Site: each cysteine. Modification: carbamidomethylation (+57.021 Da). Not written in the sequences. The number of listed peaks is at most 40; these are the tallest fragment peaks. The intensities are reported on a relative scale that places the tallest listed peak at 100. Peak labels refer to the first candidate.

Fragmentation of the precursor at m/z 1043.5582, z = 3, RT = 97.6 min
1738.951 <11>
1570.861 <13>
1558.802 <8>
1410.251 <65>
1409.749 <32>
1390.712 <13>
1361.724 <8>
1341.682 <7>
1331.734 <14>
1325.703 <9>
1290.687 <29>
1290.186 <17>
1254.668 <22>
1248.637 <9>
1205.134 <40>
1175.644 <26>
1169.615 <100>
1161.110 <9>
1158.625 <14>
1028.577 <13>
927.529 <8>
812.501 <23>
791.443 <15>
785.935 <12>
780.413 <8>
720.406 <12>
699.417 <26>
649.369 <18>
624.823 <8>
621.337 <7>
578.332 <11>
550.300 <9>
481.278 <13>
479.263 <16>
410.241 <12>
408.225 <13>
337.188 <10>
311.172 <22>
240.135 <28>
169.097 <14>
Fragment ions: no assignments
Suggested sequence: no reliable match

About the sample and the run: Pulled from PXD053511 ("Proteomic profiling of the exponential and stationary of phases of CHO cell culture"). Taxonomy: Cricetulus griseus. Experimental condition: strain: CHO-K1GS (non-antibody producing); material: cell pellet; medium: CD FortiCHO with 4 mM L-glutamine; treatment: cycloheximide before harvest; dose: 100 µg/ml for 5 min; time: 96 h (exponential phase). The proteins were cleaved with trypsin. The spectra come from Orbitrap Eclipse, and fragmentation was by HCD.